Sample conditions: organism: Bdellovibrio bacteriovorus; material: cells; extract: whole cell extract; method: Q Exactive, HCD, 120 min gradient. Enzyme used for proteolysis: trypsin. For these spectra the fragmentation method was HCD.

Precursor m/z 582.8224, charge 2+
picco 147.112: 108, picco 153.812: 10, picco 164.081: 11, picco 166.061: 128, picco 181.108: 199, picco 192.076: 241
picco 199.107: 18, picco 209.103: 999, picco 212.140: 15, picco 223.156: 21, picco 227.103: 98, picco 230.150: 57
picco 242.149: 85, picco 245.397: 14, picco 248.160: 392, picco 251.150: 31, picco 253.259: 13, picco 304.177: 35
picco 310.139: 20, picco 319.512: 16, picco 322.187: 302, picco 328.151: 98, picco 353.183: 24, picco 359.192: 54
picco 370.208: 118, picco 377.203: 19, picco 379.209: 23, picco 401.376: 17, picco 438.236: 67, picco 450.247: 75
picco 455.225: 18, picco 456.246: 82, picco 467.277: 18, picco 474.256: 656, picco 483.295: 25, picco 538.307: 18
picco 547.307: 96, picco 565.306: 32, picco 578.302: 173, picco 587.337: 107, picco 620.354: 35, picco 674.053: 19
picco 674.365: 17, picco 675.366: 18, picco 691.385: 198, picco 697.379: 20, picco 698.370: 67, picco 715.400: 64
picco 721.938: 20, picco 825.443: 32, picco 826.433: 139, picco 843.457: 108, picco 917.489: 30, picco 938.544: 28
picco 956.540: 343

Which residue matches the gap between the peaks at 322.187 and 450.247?
Gap 128.060: glutamine (Q), residue mass 128.059.

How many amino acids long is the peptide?
Its length is 10 residues.

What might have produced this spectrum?
AHLQQLPETK, probability 99%

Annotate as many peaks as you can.
147.112 [y1]; 181.108 [a2]; 199.107 [PE-CO internal]; 209.103 [b2]; 223.156 [HL-CO internal]; 227.103 [PE internal]; 230.150 [y2-H2O]; 242.149 [LQ internal]; 248.160 [y2]; 251.150 [HL internal]; 304.177 [b3-H2O]; 310.139 [PET-H2O internal]; 322.187 [b3]; 328.151 [PET internal]; 359.192 [y3-H2O]; 370.208 [LQQ internal]; 377.203 [y3]; 379.209 [HLQ internal]; 450.247 [b4]; 456.246 [y4-H2O]; 474.256 [y4]; 483.295 [LQQL internal]; 538.307 [y9-H2O^2]; 547.307 [y9^2]; 578.302 [b5]; 587.337 [y5]; 674.365 [b6-NH3]; 691.385 [b6]; 697.379 [y6-H2O]; 698.370 [y6-NH3]; 715.400 [y6]; 825.443 [y7-H2O]; 826.433 [y7-NH3]; 843.457 [y7]; 917.489 [b8]; 938.544 [y8-H2O]; 956.540 [y8]

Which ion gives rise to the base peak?
Identity of m/z 209.103: b2 - the first 2 residues (AH), charge 1+.

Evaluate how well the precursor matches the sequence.
+0.3 ppm, based on a calculated m/z of 582.8222.

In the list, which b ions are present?
b2, b3, b4, b5, b6 and b8.

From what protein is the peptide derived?
Uncharacterized protein (Bd2852, Q6MJC8, Bdellovibrio bacteriovorus), residues 124 to 133.